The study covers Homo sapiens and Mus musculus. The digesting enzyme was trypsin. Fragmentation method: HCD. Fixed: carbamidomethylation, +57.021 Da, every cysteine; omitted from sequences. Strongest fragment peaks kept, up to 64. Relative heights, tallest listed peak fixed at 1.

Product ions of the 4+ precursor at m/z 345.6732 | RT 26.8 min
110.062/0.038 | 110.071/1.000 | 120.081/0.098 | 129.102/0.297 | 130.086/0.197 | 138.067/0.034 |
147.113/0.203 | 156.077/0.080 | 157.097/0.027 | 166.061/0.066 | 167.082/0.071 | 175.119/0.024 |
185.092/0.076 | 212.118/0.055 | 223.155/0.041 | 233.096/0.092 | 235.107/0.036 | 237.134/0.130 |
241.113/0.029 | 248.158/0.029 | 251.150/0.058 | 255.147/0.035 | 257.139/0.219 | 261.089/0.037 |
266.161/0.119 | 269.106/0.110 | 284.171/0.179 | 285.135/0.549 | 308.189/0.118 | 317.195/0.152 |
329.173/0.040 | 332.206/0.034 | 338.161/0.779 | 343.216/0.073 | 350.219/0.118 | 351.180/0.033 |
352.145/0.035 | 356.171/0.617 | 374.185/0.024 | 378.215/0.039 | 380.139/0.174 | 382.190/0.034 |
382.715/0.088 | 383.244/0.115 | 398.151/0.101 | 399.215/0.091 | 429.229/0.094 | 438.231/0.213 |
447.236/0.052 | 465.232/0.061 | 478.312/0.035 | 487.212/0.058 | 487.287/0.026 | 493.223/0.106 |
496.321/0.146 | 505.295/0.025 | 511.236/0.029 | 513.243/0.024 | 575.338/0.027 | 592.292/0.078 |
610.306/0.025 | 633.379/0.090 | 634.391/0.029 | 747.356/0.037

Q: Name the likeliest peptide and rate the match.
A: HFAMEMHIVHK
Chance of being right: 99%
Next best: none close

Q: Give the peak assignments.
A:
mz,ion
110.071,Imm-H
120.081,Imm-F
129.102,y1-H2O
130.086,y1-NH3
147.113,y1
223.155,int HI-CO
233.096,int ME-CO
235.107,b4-H2O^2
237.134,int VH
241.113,int MH-CO
251.150,int HI
257.139,a2
261.089,int ME
266.161,y2-H2O
269.106,int MH
284.171,y2
285.135,b2
317.195,y5^2
338.161,b3-H2O
350.219,int HIV
356.171,b3
380.139,int EMH-H2O
382.190,int MHI
382.715,y6^2
383.244,y3
398.151,int EMH
438.231,y7-H2O^2
447.236,y7^2
478.312,y4-H2O
487.212,b4
496.321,y4
511.236,int EMHI
633.379,y5

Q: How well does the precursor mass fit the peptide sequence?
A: m/z calculated: 345.6732. Resulting error: -0.1 ppm.

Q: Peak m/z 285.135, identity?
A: m/z 285.135 is labelled b2, which refers to the first 2 residues (HF), charge 1+.

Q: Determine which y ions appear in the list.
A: y1, y2, y3, y4, y5, y6 and y7.

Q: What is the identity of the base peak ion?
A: That's Imm-H at m/z 110.071, in other words the immonium ion of histidine.